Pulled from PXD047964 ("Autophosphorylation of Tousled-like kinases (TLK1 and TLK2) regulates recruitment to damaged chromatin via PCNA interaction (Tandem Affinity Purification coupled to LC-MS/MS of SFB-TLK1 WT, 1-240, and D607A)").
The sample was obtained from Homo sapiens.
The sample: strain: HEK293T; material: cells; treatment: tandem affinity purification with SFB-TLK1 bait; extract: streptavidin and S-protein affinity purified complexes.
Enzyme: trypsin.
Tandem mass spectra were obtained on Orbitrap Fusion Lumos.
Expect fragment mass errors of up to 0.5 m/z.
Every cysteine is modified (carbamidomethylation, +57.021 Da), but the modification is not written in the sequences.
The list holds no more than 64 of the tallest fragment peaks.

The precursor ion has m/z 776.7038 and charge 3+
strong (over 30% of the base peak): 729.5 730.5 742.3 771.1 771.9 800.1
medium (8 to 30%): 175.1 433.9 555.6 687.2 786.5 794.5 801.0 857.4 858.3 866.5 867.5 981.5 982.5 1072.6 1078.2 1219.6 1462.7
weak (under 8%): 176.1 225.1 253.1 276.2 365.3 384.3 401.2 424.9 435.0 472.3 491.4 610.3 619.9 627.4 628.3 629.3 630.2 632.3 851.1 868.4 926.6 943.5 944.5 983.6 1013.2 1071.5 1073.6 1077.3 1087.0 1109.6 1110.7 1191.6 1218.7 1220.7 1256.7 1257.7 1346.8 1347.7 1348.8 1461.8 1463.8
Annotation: y1 +R 175.1; y5 632.3; y6 +P 729.5; y6(2+) 365.3; y7 +H 866.5; y7(2+) 433.9; y8 +D 981.5; y9 +K 1109.6; y9(2+) 555.6; y10 +F 1256.7; y17(3+) 687.2; b3 +RIN 384.3; b5 +NE 627.4; b6 +D 742.3; b7 +N(deam) 857.4; b8 +S 944.5; b9 +Q 1072.6; b10 +F 1219.6; b11 +K 1347.7; b12 +D 1462.7; b13(2+) +H 800.1; b17(2+) 1013.2; y3-17 401.2; y10-18(2+) 619.9; parent-18(3+) 771.1; b5 iso1 628.3; y6 iso1 730.5; b7 iso1 858.3; y7 iso1 867.5; y8 iso1 982.5; b9 iso1 1073.6; y9 iso1 1110.7; b10 iso1 1220.7; y10 iso1 1257.7; b12 iso1 1463.8
Rank 1: RINNEDN(deam)SQFKDHPTLNER (prob. 0.75) / RINNEDNSQ(deam)FKDHPTLNER (prob. 0.15)
Localization is not certain.
Protein match: Serine/threonine-protein kinase tousled-like 1 (TLK1, Q9UKI8)
Position in protein: 437-455
Organism: Homo sapiens
Measured neutral mass: 2327.090 Da